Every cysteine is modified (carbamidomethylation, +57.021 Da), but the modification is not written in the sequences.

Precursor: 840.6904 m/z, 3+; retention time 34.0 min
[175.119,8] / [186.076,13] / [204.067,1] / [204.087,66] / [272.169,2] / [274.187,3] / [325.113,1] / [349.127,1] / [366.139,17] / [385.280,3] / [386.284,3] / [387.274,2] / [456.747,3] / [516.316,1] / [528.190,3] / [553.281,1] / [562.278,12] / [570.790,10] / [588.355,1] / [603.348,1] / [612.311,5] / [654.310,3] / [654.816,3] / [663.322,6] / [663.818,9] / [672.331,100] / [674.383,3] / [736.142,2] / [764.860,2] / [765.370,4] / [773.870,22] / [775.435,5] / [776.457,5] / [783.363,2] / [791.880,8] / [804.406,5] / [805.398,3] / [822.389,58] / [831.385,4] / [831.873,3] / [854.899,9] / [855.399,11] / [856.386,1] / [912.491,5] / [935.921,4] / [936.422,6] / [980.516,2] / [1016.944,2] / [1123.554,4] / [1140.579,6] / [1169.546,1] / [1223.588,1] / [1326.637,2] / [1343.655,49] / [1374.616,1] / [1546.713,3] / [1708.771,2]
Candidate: NN(HexNAc2Hex6)HTASILDR with an M+1 precursor
How sure: 90%
Other candidates: nothing close
Chemical formula: C98H163N19O57; Matched intensity: 68%; Protein: CD63 antigen (CD63, P08962); Location: 129-138; Taxon: Homo sapiens; Stretches of unproven order: I7-D9
Fragment annotation:
ion	m/z
y1	175.12
HexNAc-H2O	186.08
HexNAc	204.09
b3-NH3	349.13
HexHexNAc	366.14
y8^2	456.75
y4	516.32
Hex2HexNAc	528.19
Y0^2	570.79
y5	603.35
Y1^2	672.33
y6	674.38
Y2^2	773.87
y7	775.44
Y3^2	854.90
Y3^2 M+1	855.40
y8	912.49
Y4^2	935.92
Y4^2 M+1	936.42
Y5^2	1016.94
Y0	1140.58
Y1	1343.66
Y2	1546.71
Y3	1708.77

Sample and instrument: The sample analysed here came from Homo sapiens. Proteolysis was carried out with trypsin. The instrument in this experiment was Q Exactive Plus; ions were fragmented by HCD.